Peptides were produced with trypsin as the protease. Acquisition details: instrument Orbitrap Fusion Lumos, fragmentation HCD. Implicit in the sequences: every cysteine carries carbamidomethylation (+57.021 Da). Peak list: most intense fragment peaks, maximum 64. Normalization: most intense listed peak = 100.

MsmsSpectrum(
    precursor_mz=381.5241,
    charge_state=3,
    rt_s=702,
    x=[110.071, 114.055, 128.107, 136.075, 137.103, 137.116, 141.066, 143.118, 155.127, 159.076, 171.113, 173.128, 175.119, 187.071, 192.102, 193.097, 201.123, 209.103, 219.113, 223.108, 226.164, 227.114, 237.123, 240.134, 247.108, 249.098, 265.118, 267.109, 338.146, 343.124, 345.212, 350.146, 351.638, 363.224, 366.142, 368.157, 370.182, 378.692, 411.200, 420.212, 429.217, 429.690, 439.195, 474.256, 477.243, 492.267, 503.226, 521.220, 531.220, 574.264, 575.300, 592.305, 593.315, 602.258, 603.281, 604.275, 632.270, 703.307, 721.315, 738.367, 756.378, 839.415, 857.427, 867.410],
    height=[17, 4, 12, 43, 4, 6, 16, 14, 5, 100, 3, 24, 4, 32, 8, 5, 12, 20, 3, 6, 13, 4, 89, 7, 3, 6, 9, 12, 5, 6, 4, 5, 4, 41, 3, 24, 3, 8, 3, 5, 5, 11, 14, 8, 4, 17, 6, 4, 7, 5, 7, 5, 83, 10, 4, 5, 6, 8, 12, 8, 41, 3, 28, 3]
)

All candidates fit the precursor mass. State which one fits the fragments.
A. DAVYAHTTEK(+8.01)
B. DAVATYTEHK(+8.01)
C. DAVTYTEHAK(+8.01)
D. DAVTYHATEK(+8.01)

Candidate C. In terms of matched b and y ions, the counts are 4 for A, 4 for B, 10 for C and 7 for D.

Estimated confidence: 99%
Assignments: {"159.08": "a2", "237.12": "TY-CO internal", "593.32": "y5", "136.08": "Y immonium", "756.38": "y6", "363.22": "y3", "187.07": "b2", "857.43": "y7", "173.13": "VT-CO internal", "368.16": "TEH internal", "209.10": "HA internal", "492.27": "y4", "110.07": "H immonium", "143.12": "AV-CO internal", "439.20": "TEHA internal", "226.16": "y2", "201.12": "VT internal", "267.11": "EH internal", "265.12": "TY internal", "474.26": "y4-H2O", "378.69": "y6^2", "738.37": "y6-H2O", "531.22": "YTEH internal", "575.30": "y5-H2O", "137.12": "y1-H2O", "249.10": "EH-H2O internal", "338.15": "EHA internal", "429.22": "y7^2", "350.15": "TEH-H2O internal", "155.13": "y1", "420.21": "y7-H2O^2", "345.21": "y3-H2O", "171.11": "AV internal", "839.42": "y7-H2O", "247.11": "TY-H2O internal", "370.18": "y6-NH3^2"}